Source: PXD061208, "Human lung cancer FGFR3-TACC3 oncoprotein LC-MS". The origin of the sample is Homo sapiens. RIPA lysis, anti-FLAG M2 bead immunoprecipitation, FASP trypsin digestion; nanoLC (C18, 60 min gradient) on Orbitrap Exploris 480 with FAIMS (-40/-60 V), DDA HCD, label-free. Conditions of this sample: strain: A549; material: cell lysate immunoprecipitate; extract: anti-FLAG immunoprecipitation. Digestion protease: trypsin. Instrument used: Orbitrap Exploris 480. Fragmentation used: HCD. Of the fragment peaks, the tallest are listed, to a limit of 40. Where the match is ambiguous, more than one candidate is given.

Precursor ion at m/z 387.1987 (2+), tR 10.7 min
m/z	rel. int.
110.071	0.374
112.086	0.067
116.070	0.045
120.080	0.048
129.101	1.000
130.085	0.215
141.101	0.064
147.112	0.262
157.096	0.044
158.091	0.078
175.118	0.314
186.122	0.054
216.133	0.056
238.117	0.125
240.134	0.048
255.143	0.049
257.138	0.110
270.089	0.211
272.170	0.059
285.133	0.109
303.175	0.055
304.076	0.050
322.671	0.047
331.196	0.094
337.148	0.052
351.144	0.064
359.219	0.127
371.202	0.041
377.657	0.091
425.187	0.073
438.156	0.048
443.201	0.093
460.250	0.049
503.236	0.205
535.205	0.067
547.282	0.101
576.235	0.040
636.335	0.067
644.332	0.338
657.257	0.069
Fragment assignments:
147.112: y1+ +K
331.196: y3+ +PS
636.335: y6+ +FAS
285.133: b2+ +HF
443.201: b4+ +AS
129.101: y1-H2O+
130.085: y1-NH3+
216.133: y2-H2O+
425.187: b4-H2O+
257.138: a2+
110.071: H immonium
120.080: F immonium
Sequence: HFASPSK (confidence 98%)
Chemical formula: C35H52N10O10 | Monoisotopic mass: 772.3868 Da | Share of listed intensity explained: 49% | Bonds covered: 4 of 6 | Protein match: Transcription factor IIIA (GTF3A, Q92664) | Location: 172-178 | Organism: Homo sapiens | Observed mass: 772.383 Da | Order not fixed by the main ion series: A3-S4, P5-S6